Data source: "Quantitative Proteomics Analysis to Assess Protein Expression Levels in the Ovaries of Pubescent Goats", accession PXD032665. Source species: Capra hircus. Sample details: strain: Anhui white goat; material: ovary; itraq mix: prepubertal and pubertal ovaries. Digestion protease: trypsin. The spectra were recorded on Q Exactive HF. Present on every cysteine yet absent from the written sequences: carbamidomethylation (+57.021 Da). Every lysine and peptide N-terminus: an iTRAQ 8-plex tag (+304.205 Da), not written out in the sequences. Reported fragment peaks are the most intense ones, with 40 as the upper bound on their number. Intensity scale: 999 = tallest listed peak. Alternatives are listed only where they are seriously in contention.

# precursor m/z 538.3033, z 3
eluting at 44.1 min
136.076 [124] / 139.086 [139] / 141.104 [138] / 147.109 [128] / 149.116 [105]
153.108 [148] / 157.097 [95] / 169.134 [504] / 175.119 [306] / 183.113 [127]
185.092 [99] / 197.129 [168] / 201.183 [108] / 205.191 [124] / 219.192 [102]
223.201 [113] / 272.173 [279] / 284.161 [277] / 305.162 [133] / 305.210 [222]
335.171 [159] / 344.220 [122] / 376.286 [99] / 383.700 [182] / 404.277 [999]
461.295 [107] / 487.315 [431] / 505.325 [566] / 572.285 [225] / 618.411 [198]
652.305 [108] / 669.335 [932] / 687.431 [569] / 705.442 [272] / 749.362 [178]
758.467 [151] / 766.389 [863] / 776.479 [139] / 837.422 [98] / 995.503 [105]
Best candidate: VTLSAAPPSYFR (firm, 99%)
Error: -2.9 ppm
Explained intensity: 73%
Backbone bonds with an ion: 9 of 11
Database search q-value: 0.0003
Neutral mass: 1611.888 Da
Peak labels: 404.28 -> b1, 669.34 -> y5, 766.39 -> y6, 687.43 -> b4-H2O, 505.33 -> b2, 487.32 -> b2-H2O, 175.12 -> y1, 705.44 -> b4, 572.29 -> y4, 305.21 -> tag ion, 618.41 -> b3, 383.70 -> y6²⁺, 749.36 -> y6-NH3, 335.17 -> y5²⁺, 758.47 -> b5-H2O, 776.48 -> b5, 305.16 -> y2-NH3, 136.08 -> immonium Y, 652.31 -> y5-NH3, 995.50 -> y9, 185.09 -> internal PS, 376.29 -> a1, 837.42 -> y7, 157.10 -> internal PS-CO